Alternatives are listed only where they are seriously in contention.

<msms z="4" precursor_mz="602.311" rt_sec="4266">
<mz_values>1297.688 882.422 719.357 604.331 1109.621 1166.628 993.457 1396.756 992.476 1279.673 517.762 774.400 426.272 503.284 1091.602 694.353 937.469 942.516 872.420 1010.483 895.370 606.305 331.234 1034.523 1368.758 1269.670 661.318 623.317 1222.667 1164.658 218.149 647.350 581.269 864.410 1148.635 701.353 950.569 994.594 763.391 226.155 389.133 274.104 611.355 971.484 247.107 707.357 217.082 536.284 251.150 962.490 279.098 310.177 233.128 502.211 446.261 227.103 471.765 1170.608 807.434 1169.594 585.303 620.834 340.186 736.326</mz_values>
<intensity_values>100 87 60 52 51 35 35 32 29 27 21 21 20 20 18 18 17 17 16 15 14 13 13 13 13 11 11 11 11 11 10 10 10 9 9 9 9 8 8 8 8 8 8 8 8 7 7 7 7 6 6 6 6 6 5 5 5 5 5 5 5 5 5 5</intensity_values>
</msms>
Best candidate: KPTVKPELTDMGVQYDTGDLAK
Confidence: confident, 99%
Other contenders: none
Calculated mass: 2405.2148 Da | Intensity explained: 64% | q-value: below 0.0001 | Protein match: DUF4776 domain-containing protein (g.10881, A0A1B6GNJ3) | Order taken from the database: K1-P2, T3-V4, K5-T9, A21-K22
Matched peaks: 217.082 int TD; 218.149 y2; 226.155 b2; 227.103 int PE; 274.104 int DTG; 279.098 int YD; 310.177 b3-17; 331.234 y3; 340.186 int PEL; 389.133 int DTGD; 426.272 b4; 446.261 y4; 503.284 y5; 604.331 y6; 620.834 b11(2+); 701.353 y7-18; 719.357 y7; 864.410 y8-18; 882.422 y8; 992.476 y9-18; 993.457 y9-17; 994.594 b9; 1010.483 y9; 1091.602 b10-18; 1109.621 b10; 1279.673 b12-18; 1297.688 b12; 1368.758 a13; 1396.756 b13
Likely also present: HLLGDSASQC[+57.0215]DYFYK, 3+, precursor 601.94. Ions: 251.150 b2; 536.284 b5; 623.317 b6; 694.353 b7; 895.370 y6

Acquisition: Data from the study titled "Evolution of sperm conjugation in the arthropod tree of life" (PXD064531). Recorded for this sample: organism: Cuerna striata; material: spermatostyles (pooled from several males); extract: SDS-PAGE gel slice, in-gel tryptic digest; fraction: gel slice 2. Digestion was done with trypsin. Measured on Orbitrap Fusion Lumos.